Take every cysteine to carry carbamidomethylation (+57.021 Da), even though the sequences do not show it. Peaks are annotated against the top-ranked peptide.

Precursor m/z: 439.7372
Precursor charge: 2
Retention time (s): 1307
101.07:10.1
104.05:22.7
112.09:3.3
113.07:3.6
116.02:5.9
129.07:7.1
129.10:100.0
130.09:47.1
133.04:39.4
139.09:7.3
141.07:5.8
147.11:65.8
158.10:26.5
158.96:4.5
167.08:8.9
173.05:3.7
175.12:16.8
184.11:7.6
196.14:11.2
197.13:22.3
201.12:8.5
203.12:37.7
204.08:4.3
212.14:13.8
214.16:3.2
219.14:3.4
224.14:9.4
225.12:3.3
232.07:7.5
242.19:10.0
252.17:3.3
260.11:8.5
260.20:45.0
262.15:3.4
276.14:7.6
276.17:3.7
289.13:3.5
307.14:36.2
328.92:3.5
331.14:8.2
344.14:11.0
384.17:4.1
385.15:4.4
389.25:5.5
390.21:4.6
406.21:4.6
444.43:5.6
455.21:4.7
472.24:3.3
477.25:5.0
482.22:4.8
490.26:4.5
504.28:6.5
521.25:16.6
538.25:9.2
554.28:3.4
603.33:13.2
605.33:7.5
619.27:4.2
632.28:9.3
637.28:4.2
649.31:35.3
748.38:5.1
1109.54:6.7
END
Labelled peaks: 147.11 y1 +K | 260.20 y2 +L | 490.26 y4 +DD | 603.33 y5 +L | 276.14 b2 +M(ox)K | 619.27 b5 +LDD | 129.10 y1-18 | 130.09 y1-17 | 242.19 y2-18 | 472.24 y4-18 | 212.14 b2-64 | 344.14 LDD internal | 104.05 immonium M
Interpretation: M(ox)KLDDLK, good
Modified residues: oxidation on M1 | Molecular formula: C37H67N9O13S | Monoisotopic mass: 877.4579 Da | Cleavages seen: 4 of 6 | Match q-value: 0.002 | Measured neutral mass: 877.460 Da | Stretches of unproven order: M1-K2
Probably mixed in: MVQMQSR/2 at m/z 440.21, with 175.12 y1 | 262.15 y2 | 390.21 y3 | 521.25 y4 | 649.31 y5 | 748.38 y6

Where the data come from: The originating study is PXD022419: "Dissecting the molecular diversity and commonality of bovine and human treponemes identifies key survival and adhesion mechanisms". Sample conditions: material: cell pellet. The proteins were cleaved with trypsin. Instrument of acquisition: Q Exactive.